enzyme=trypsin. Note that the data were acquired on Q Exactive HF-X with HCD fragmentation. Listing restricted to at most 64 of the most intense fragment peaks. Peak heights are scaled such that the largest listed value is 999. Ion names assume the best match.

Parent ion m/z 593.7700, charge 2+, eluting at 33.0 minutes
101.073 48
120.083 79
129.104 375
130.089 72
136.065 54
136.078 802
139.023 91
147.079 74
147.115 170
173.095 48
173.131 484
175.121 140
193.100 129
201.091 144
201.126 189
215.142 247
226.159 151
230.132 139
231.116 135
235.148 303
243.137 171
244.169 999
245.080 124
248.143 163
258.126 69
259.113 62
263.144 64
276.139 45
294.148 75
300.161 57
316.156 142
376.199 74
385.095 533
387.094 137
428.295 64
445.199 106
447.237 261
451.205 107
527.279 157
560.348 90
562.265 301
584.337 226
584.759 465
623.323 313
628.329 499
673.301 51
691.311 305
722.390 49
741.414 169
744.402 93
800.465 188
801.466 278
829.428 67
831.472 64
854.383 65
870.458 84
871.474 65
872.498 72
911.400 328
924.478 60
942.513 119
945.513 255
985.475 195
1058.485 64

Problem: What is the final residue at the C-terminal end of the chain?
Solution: The residue is arginine (R).

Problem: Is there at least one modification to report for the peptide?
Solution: No, none.

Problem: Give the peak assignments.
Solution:
175.12: y1 +R
376.20: y3 +SN
447.24: y4 +A
562.27: y5 +D
691.31: y6 +E
854.38: y7 +Y
911.40: y8 +G
276.14: b2 +QF
673.30: y6-H2O
258.13: b2-H2O
259.11: b2-NH3
101.07: a1
248.14: a2
584.76: prec-H2O(2+)
120.08: imm F
136.08: imm Y

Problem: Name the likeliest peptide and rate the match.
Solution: QFGYEDASNR
Est. probability: 99%
Other possibilities: none
Probably co-isolated: SLDEITGTGHR (2+), giving b2 201.13, b3 316.16, b4 445.20, y5 527.28, y6 628.33, y7 741.41, y8 870.46